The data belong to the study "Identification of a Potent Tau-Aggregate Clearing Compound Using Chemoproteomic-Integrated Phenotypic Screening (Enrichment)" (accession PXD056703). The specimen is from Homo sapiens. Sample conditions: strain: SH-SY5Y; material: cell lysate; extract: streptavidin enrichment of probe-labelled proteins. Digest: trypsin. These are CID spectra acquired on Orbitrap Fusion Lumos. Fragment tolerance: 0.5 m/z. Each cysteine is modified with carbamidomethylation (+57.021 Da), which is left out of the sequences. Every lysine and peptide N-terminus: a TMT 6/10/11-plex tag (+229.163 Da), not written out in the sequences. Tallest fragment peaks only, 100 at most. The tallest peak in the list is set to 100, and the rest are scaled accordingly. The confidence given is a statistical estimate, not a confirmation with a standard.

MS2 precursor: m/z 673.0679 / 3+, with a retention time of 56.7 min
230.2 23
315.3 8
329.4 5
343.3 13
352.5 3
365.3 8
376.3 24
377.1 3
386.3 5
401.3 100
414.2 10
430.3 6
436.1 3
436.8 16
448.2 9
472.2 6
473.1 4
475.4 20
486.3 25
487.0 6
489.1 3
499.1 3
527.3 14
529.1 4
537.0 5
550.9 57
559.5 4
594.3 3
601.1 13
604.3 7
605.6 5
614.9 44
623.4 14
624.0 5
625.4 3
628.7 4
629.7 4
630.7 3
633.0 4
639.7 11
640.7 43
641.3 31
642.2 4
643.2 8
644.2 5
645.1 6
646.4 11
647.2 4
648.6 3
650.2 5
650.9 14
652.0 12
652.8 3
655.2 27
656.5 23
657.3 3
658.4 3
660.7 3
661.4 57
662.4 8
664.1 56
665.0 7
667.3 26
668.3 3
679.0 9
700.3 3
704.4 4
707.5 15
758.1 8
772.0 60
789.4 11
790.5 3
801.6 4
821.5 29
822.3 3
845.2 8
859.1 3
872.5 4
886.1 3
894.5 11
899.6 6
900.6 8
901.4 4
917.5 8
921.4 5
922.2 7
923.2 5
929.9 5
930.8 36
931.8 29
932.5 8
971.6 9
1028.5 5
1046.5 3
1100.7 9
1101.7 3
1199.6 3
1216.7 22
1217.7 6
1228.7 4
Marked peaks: y1 = 376.3, y2 = 475.4, y3 = 604.3, y4 = 661.4, y5 = 789.4, y6 = 917.5, y7 = 1046.5, y9 = 1216.7, y11++ = 845.2, b3 = 801.6, b3++ = 401.3, b4 = 872.5, b4++ = 436.8, b5 = 971.6, b5++ = 486.3, b6 = 1100.7, b6++ = 550.9, b7 = 1228.7, b7++ = 614.9, b8++ = 679.0, b9++ = 707.5, b10++ = 772.0, b11++ = 821.5, p-H2O+++ = 667.3, y1 iso1 = 377.1, y4 iso1 = 662.4, y5 iso1 = 790.5, b6 iso1 = 1101.7, y9 iso1 = 1217.7
Likeliest peptide: VKDAVEQQGEVK (confident)
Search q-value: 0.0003; From protein: Cell growth-regulating nucleolar protein (LYAR, Q9NX58); Position in protein: 174-185; Species: Homo sapiens; Residues the ladder does not order: K2-D3